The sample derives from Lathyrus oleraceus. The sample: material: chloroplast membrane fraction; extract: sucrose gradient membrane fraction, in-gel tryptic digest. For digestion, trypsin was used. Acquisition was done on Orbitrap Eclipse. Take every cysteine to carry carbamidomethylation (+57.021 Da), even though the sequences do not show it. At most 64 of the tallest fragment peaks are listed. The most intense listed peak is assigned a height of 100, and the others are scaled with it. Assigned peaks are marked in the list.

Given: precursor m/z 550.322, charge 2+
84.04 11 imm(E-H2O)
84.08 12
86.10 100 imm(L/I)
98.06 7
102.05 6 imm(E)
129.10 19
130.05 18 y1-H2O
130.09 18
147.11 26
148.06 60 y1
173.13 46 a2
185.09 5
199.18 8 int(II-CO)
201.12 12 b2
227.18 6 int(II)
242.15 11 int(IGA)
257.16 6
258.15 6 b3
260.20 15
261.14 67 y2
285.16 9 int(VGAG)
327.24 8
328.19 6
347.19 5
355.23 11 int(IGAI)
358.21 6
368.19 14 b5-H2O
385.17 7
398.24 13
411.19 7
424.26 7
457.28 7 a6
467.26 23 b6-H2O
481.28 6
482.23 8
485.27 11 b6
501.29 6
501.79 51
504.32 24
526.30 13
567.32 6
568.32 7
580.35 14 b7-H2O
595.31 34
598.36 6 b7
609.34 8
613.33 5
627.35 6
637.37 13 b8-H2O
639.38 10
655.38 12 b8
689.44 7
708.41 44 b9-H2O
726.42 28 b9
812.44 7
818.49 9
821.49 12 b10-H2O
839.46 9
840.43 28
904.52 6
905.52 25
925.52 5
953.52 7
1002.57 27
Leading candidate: TVGAGVIGAIIE, 0.99
Elemental formula: C49H86N12O16; Backbone bonds with an ion: 8 of 11; Stretches of unproven order: T1-V2, A4-V6